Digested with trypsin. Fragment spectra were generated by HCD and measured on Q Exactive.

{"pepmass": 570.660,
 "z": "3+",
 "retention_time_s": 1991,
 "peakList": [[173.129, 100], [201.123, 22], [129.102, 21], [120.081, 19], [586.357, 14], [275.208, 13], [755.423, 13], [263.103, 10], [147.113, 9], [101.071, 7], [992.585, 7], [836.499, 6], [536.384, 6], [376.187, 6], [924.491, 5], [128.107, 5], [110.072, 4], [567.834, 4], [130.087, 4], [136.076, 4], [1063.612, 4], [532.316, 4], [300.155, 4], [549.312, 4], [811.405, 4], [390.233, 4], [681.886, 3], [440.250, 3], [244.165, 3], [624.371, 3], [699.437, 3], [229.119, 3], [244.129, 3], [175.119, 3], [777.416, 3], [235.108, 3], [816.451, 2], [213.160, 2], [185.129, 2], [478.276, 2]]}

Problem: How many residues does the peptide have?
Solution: A total of 16 residues.

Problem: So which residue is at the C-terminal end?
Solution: Lysine, written K.

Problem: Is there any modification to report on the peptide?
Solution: No.

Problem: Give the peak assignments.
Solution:
y1 147.113
y2 275.208
y3 390.233
y5 586.357
y6 699.437
y7 836.499
y9 992.585
y10 1063.612
y10^2 532.316
y11^2 567.834
y12^2 624.371
y13^2 681.886
y14^2 755.423
b2 201.123
y1-H2O 129.102
y1-NH3 130.087
a2 173.129
internal-LA 185.129
internal-DL 229.119
internal-FD-CO 235.108
internal-DK 244.129
internal-FD 263.103
internal-DLA 300.155
internal-FDL 376.187
internal-PVDK 440.250
immonium H 110.072
immonium F 120.081

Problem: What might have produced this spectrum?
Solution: TVFDLAAGVHLPVDKK
ID confidence: 99%